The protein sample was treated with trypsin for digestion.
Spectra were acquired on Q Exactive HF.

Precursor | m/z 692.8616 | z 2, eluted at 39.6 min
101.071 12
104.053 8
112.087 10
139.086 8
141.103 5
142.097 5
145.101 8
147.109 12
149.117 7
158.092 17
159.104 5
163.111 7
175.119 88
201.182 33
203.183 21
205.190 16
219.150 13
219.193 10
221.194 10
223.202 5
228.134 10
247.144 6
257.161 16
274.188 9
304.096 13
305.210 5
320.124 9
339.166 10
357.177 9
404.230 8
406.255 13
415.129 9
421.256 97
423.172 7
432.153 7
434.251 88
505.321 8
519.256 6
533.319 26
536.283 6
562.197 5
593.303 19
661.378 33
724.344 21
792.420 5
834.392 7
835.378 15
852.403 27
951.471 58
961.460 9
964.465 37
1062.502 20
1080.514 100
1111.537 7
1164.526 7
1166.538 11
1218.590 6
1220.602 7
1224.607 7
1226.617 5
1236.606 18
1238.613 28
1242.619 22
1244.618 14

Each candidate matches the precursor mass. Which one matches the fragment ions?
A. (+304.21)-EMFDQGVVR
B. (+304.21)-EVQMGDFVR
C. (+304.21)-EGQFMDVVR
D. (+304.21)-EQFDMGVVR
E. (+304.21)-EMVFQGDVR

Select B ((+304.21)-EVQMGDFVR). Matched b and y ions per candidate: 5 for A, 14 for B, 5 for C, 5 for D and 5 for E.

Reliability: confident, 99%
Assignments:
y1 175.119
y2 274.188
y3 421.256
y4 536.283
y5 593.303
y6 724.344
y7 852.403
y8 951.471
b1 434.251
b2 533.319
b3 661.378
b4 792.420
b6 964.465
b7 1111.537
y1-NH3 158.092
y2-NH3 257.161
y3-NH3 404.230
y4-NH3 519.256
y7-H2O 834.392
y7-NH3 835.378
int(FV-CO) 219.150
int(VQ) 228.134
int(FV) 247.144
int(MGD) 304.096
int(GDF) 320.124
int(QMGD) 432.153
Imm-Q 101.071
Imm-M 104.053
Imm-R-NH3 112.087
intact tag 305.210